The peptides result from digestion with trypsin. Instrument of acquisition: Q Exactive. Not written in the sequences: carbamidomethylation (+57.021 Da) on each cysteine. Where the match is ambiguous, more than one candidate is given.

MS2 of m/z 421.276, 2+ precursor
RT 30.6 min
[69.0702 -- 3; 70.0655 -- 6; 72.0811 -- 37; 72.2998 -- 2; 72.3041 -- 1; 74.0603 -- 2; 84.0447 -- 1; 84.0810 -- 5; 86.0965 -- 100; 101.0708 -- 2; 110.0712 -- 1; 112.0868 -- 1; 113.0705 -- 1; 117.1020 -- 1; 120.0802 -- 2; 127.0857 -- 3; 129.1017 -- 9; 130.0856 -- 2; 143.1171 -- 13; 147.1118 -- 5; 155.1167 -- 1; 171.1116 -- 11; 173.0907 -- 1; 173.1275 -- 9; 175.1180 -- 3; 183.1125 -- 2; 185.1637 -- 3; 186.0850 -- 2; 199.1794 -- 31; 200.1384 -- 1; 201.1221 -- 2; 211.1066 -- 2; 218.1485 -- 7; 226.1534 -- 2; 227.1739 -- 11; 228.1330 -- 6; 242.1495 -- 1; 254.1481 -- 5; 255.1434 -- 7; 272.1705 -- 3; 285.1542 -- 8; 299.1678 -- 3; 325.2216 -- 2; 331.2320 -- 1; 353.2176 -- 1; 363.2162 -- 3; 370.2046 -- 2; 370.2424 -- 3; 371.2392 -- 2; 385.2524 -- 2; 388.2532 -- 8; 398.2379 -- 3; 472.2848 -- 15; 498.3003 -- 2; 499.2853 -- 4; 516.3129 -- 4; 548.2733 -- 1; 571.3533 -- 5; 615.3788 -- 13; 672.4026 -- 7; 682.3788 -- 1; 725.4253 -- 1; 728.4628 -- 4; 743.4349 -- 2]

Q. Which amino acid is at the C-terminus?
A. Lysine (K)

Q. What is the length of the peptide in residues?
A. 8 residues long.

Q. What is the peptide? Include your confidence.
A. ILVQGIAK (99%)

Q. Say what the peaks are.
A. 72.0811 (imm. V), 84.0447 (imm. Q-NH3), 84.0810 (imm. K-NH3), 86.0965 (imm. L/I), 101.0708 (imm. Q), 129.1017 (y1-H2O), 130.0856 (y1-NH3), 143.1171 (internal GI-CO), 147.1118 (y1), 171.1116 (internal GI), 186.0850 (internal QG), 199.1794 (a2), 200.1384 (y2-H2O), 201.1221 (y2-NH3), 218.1485 (y2), 227.1739 (b2), 228.1330 (internal VQ), 242.1495 (internal GIA), 285.1542 (internal VQG), 299.1678 (internal QGI), 331.2320 (y3), 370.2046 (internal QGIA), 370.2424 (y4-H2O), 388.2532 (y4), 398.2379 (internal LVQG), 499.2853 (y5-NH3), 516.3129 (y5), 615.3788 (y6), 728.4628 (y7)

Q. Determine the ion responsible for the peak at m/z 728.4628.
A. The peak at m/z 728.4628 belongs to y7, i.e. the last 7 residues (LVQGIAK), charge 1+.